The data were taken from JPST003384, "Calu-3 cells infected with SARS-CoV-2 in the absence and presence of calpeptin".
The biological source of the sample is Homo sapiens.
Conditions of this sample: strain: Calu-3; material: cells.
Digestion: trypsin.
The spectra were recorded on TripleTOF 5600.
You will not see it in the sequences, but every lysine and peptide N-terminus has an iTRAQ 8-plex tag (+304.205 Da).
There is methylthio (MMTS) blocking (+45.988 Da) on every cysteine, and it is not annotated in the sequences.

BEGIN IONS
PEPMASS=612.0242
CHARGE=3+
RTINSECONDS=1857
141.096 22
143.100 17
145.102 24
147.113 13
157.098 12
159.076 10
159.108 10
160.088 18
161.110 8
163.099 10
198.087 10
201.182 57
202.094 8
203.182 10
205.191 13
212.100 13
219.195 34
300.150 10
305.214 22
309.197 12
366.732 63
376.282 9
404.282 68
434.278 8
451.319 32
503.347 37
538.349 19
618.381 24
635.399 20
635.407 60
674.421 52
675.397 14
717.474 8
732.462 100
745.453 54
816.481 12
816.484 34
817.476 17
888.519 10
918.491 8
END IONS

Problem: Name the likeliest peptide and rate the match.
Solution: VVNGAAASQPPSK (confident, 99%)

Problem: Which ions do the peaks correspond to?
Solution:
mz,ion
159.08,internal-AS
305.21,whole tag
309.20,y3-18^2+
366.73,y4^2+
376.28,a1
404.28,b1
451.32,y1
503.35,b2
538.35,y2
618.38,y3-17
635.41,y3
674.42,b4
732.46,y4
745.45,b5
816.48,b6

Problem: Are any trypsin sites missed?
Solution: There are none.

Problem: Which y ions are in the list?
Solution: y1, y2, y3 and y4.